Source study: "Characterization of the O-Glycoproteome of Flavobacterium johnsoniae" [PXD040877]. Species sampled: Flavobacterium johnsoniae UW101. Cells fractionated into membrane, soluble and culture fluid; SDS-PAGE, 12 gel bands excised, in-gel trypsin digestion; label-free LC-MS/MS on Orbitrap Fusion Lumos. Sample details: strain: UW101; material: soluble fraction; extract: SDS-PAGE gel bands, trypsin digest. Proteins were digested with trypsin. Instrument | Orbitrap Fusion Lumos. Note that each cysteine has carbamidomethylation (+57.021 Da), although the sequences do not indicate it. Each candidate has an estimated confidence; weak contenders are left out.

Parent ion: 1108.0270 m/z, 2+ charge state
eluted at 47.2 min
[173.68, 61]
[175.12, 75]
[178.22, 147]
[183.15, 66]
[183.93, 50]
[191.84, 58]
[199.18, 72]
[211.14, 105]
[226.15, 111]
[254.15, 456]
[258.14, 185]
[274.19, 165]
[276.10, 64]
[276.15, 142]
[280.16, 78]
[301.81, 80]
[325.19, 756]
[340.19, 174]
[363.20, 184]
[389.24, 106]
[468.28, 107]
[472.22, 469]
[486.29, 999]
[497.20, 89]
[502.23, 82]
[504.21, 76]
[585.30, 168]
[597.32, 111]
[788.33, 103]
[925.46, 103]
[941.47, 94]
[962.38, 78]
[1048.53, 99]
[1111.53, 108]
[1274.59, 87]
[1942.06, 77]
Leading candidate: [+26.0157]-INAM[+15.9949]IENIYGEFYEPLEK (0.90)
PTMs: an acetaldehyde adduct on the N-terminus and oxidation on M4
Error: -7.2 ppm
Backbone bonds with an ion: 10 of 17
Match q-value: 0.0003
Protein match: Dipeptidyl-peptidase (Fjoh_0416, A5FMW8)
Protein positions: 429-446
Protein's organism: Flavobacterium johnsoniae
Observed mass: 2214.039 Da
Order not fixed by the main ion series: I1-N2, E6-I8, G10-E11, F12-E14, E17-K18
Interpreted peaks:
- 276.15: y2
- 389.24: y3
- 486.29: y4
- 925.46: y7
- 1111.53: y9
- 1274.59: y10
- 254.15: b2
- 325.19: b3
- 472.22: b4
- 585.30: b5
- 941.47: b8
- 258.14: y2-H2O
- 468.28: y4-H2O
- 597.32: y5-H2O
- 226.15: a2
- 183.15: PL-CO internal
- 211.14: PL internal
- 340.19: EPL internal
- 497.20: YGEF internal
- 504.21: M[+15.9949]IEN internal